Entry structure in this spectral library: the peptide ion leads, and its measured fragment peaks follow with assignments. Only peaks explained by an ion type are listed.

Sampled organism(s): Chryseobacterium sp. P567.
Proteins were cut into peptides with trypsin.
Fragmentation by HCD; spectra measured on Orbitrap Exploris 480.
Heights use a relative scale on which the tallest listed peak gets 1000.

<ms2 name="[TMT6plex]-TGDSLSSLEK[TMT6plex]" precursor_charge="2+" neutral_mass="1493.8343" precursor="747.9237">
<masses>230.170 303.223 331.218 376.275 388.239 503.265 505.317 590.297 618.401 675.387 703.382 705.434 738.919 790.411 792.465 859.427 877.436 905.548 962.534 972.523 990.528 992.581 1107.602 1119.573 1164.622</masses>
<heights>1000 67 145 413 44 716 173 150 88 102 163 143 373 118 290 52 116 87 38 41 109 466 40 199 153</heights>
<assignment>"tag ion" "a1" "b1" "y1" "b2" "b3" "y2" "b4" "y3" "a5" "b5" "y4" "prec-H2O²⁺" "b6" "y5" "b7-H2O" "b7" "y6" "a8" "b8-H2O" "b8" "y7" "y8" "b9" "y9"</assignment>
</ms2>
Estimated confidence: 99%

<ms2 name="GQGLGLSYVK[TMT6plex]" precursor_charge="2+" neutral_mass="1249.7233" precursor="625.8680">
<masses>136.076 143.118 158.092 169.061 171.113 186.087 226.082 228.134 230.170 243.109 339.166 376.276 475.344 638.408 707.429 725.439 838.522 895.544 1065.653</masses>
<heights>111 99 143 118 123 357 91 128 437 526 106 730 502 445 42 1000 170 608 106</heights>
<assignment>"Imm-Y" "internal GL-CO" "a2" "b2-NH3" "internal GL" "b2" "b3-NH3" "internal GLG" "tag ion" "b3" "b4-NH3" "y1" "y2" "y3" "y4-H2O" "y4" "y5" "y6" "y8"</assignment>
</ms2>
Estimated confidence: 99%